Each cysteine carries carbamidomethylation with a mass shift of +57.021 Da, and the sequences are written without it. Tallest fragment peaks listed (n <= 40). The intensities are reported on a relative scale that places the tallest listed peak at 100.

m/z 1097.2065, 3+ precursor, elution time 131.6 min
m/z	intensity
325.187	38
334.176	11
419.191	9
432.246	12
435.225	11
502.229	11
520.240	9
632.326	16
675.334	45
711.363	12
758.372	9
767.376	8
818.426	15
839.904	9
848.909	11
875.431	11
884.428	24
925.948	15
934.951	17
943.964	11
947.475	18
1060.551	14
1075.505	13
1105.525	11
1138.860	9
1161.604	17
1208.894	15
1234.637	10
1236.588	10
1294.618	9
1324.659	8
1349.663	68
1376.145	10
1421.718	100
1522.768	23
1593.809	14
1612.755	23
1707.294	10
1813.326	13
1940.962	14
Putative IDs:
#1 LPLTDRHNTWDPSYATPYTLESVAEGVEK, 90%
Modifications: none
Elemental formula: C147H221N37O49
Precursor error: +1.1 ppm
Backbone bonds with an ion: 13 of 28
Species: Leishmania tarentolae
Observed mass: 3288.598 Da
Fragment annotation: 432.246 is y(4); 632.326 is y(6); 818.426 is y(8); 947.475 is y(9); 1060.551 is y(10); 1161.604 is y(11); 1324.659 is y(12); 1421.718 is y(13); 711.363 is y(13)(2+); 1522.768 is y(14); 1593.809 is y(15); 1940.962 is y(18); 1234.637 is b(10); 1349.663 is b(11); 675.334 is b(11)(2+); 767.376 is b(13)(2+); 848.909 is b(14)(2+); 884.428 is b(15)(2+); 934.951 is b(16)(2+); 1236.588 is b(21)(2+); 758.372 is b(13)-18(2+); 839.904 is b(14)-18(2+); 925.948 is b(16)-18(2+); 419.191 is PSYA internal; 520.240 is PSYAT internal

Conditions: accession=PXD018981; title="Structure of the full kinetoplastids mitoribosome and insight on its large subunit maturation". Species in the dataset: Leishmania tarentolae and Trypanosoma cruzi cruzi. The digesting enzyme was trypsin. The mass spectrometer was Q Exactive.